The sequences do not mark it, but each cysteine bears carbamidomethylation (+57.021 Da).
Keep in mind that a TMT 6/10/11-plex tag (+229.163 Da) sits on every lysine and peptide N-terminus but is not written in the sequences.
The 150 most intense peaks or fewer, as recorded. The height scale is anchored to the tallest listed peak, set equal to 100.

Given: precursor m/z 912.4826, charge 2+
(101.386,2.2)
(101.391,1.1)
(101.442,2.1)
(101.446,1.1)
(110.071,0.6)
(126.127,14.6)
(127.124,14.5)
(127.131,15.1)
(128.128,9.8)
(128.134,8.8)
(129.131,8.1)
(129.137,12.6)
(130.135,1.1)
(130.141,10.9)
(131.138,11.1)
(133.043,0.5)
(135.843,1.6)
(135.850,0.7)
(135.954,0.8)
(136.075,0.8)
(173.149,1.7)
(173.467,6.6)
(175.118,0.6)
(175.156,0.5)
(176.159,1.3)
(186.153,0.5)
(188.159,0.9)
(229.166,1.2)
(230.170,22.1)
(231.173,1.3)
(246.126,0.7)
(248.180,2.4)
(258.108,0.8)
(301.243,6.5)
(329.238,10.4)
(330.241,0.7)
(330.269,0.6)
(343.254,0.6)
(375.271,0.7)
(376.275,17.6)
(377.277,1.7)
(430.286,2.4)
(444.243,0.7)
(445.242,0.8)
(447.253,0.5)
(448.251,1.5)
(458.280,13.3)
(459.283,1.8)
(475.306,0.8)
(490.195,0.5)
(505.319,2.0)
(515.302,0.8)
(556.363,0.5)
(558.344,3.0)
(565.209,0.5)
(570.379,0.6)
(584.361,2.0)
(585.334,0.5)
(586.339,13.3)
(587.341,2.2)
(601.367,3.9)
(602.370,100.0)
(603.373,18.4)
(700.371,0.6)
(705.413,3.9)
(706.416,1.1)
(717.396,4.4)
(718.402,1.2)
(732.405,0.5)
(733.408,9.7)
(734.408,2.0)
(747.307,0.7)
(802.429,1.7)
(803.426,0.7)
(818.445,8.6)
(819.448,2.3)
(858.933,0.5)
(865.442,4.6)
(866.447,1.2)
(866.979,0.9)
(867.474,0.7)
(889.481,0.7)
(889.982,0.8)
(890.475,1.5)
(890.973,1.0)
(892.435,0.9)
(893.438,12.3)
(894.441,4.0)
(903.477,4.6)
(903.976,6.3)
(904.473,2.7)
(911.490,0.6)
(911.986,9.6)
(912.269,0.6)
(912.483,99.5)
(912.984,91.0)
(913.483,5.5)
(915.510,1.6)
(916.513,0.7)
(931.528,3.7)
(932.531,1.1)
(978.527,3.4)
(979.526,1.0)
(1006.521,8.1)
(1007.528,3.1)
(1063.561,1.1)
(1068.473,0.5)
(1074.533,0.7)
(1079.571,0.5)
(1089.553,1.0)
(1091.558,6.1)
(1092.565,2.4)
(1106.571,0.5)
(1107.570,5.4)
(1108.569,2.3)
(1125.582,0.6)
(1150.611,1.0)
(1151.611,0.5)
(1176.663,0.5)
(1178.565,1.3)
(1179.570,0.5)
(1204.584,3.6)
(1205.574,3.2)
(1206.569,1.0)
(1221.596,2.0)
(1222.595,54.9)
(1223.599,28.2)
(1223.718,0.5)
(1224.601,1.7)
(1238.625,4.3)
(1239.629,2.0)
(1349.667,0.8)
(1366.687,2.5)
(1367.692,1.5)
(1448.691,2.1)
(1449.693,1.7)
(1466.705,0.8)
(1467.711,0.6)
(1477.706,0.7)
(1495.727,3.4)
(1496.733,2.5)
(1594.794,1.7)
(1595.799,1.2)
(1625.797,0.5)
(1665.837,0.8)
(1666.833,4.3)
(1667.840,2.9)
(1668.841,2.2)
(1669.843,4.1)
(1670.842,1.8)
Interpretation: VEQFCITDPEK - 99%
PTMs: only the fixed ones; Molecular formula: C75[13C]8H132N16[15N]2O25S; Mass error: -1.9 ppm; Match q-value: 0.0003; Protein match: serine--tRNA ligase (CTHT_0028030, G0S7G2); Residues: 281-291; Organism: Chaetomium thermophilum; Order not shown by the fragments: none
Peak annotations: 376.275 y1 | 505.319 y2 | 602.370 y3 | 717.396 y4 | 818.445 y5 | 931.528 y6 | 1091.558 y7 | 1238.625 y8 | 1366.687 y9 | 1495.727 y10 | 329.238 b1 | 458.280 b2 | 586.339 b3 | 733.408 b4 | 893.438 b5 | 1006.521 b6 | 1107.570 b7 | 1222.595 b8 | 1448.691 b10 | 584.361 y3-H2O | 700.371 y4-NH3 | 1074.533 y7-NH3 | 1221.596 y8-NH3 | 1349.667 y9-NH3 | 1477.706 y10-H2O | 1089.553 b7-H2O | 1204.584 b8-H2O | 301.243 a1 | 430.286 a2 | 558.344 a3 | 705.413 a4 | 865.442 a5 | 978.527 a6 | 1079.571 a7 | 903.477 p-H2O++ | 903.976 p-NH3++ | 912.483 p++ | 258.108 int(EQ) | 490.195 int(CITD) | 565.209 int(EQFC) | 133.043 imm C(cam) | 230.170 whole tag | 126.127 reporter | 127.124 reporter | 127.131 reporter | 128.128 reporter | 128.134 reporter | 129.131 reporter | 129.137 reporter | 130.135 reporter | 130.141 reporter | 131.138 reporter | 231.173 whole tag isotope | 330.241 b1 isotope | 377.277 y1 isotope | 459.283 b2 isotope | 587.341 b3 isotope | 603.373 y3 isotope | 706.416 a4 isotope | 718.402 y4 isotope | 734.408 b4 isotope | 819.448 y5 isotope | 866.447 a5 isotope | 894.441 b5 isotope | 904.473 p-NH3++ isotope | 912.984 p++ isotope | 913.483 p++ 2nd isotope | 932.531 y6 isotope | 979.526 a6 isotope | 1007.528 b6 isotope | 1092.565 y7 isotope | 1108.569 b7 isotope | 1223.599 b8 isotope | 1224.601 b8 2nd isotope | 1239.629 y8 isotope | 1367.692 y9 isotope | 1449.693 b10 isotope | 1496.733 y10 isotope

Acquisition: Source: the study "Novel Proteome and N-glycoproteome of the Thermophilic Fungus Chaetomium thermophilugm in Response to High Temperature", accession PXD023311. Organism(s): Thermochaetoides thermophila. Sample details: strain: CGMCC 3.17990; material: mycelium; medium: CCM medium; time: 3 days growth; temperature: 30, 50 and 55 °C mixed in one TMT set; fraction: 12. Protein cleavage by trypsin. Instrument = Q Exactive Plus; fragmentation = HCD.